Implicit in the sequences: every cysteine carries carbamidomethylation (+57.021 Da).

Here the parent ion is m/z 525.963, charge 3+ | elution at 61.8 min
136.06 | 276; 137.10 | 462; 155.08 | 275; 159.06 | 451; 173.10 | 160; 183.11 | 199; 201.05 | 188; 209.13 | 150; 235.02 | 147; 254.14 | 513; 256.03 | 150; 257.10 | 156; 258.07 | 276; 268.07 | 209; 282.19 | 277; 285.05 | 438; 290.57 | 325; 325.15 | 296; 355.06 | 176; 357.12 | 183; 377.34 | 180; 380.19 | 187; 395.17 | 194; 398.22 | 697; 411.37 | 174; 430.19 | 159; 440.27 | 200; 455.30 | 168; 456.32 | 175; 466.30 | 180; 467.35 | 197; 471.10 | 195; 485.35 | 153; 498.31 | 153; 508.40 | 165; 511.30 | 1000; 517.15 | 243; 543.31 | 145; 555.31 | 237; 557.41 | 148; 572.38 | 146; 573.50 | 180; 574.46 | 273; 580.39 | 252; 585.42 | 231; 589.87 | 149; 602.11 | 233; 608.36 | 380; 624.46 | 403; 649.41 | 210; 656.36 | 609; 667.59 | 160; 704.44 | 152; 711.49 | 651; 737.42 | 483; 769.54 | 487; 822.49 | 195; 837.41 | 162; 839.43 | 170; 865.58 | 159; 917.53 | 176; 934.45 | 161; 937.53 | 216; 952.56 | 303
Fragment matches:
* 155.08 = y1
* 254.14 = y2
* 325.15 = y3
* 511.30 = y4
* 624.46 = y5
* 839.43 = y7
* 589.87 = y10++
* 398.22 = b3
* 608.36 = b5
* 737.42 = b6
* 865.58 = b7
* 952.56 = b8
* 137.10 = y1-H2O
* 380.19 = b3-H2O
* 711.49 = y6 or b12++
* 159.06 = immonium W
Leading candidate: LFHPLEQSIWAVK[+8.0142]
Probability: 99%
Lower-ranked matches: none
Modifications: a heavy SILAC label on K13
Formula: C70[13C]6H114N16[15N]2O18
Calculated mass: 1574.8700 Da
Intensity explained: 39%
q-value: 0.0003
Protein: Oxysterol-binding protein-related protein 8 (OSBPL8, Q9BZF1)

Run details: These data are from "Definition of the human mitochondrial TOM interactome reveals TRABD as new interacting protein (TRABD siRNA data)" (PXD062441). The analysed material came from Homo sapiens. Conditions of this sample: strain: HEK293 Flp-In T-REx; material: whole cell lysate; medium: SILAC DMEM high glucose with 10% dialyzed FBS; time: 72 h after siRNA transfection; silac mix: TRABD siRNA versus non-targeting siRNA. Digest: trypsin. Note that the data were acquired on Orbitrap Ascend with HCD fragmentation. The fragment scans are low resolution (about ±0.5 m/z).